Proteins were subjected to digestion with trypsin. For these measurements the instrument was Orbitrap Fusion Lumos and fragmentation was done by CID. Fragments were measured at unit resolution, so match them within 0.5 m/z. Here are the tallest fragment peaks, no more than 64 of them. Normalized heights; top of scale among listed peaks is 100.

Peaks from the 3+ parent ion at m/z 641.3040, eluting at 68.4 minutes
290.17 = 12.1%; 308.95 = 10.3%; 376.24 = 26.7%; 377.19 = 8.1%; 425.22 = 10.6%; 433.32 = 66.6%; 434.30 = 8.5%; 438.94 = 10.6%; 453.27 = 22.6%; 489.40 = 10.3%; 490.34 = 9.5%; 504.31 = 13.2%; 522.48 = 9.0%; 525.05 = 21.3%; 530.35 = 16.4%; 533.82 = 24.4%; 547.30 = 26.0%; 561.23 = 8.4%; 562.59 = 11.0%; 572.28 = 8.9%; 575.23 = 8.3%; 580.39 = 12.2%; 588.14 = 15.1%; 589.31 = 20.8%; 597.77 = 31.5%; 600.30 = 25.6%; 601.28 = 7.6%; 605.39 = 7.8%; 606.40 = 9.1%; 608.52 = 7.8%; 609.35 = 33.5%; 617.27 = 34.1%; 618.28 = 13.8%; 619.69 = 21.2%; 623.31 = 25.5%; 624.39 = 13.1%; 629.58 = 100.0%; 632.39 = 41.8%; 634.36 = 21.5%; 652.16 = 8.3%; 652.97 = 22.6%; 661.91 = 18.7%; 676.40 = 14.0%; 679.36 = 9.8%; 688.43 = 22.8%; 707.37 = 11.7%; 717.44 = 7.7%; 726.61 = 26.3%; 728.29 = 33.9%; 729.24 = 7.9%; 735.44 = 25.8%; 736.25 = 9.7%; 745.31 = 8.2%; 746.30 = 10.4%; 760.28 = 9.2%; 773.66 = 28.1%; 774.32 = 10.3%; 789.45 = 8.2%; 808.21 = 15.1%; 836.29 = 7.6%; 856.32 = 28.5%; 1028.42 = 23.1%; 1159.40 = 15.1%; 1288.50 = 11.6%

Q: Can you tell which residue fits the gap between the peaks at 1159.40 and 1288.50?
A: Observed difference: 129.10. Matching residue: glutamate (E). Residue mass: 129.04.

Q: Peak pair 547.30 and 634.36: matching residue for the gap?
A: Taking the difference yields 87.06, in agreement with serine (S), residue mass 87.03.

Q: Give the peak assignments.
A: {"y1+ +K(tmt)": 376.24, "y2+ +G": 433.32, "y3+ +N": 547.30, "y4+ +S": 634.36, "y8++": 533.82, "y9++ +Q": 597.77, "y10++ +Q": 661.91, "y11++ +F": 735.44, "b3+ +FAA": 290.17, "b4+ +Y": 453.27, "b5+ +F": 600.30, "b6+ +Q": 728.29, "b7+ +Q": 856.32, "b9+ +GD": 1028.42, "b10+ +M": 1159.40, "b10++": 580.39, "b11+ +E": 1288.50, "b12++ +S": 688.43, "y10-H2O++": 652.97, "b12-H2O++": 679.36, "a4+": 425.22, "a5+": 572.28, "b13++ or y5-H2O+": 745.31, "y1+ isotope": 377.19, "y2+ isotope": 434.30, "b5+ isotope": 601.28, "b6+ isotope": 729.24}

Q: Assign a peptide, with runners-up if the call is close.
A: FAAYFQQGDMESNGK(tmt)
Confidence: secure, 99%

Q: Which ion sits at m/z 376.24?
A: m/z 376.24 represents y1+, namely the last residue (K), charge 1+.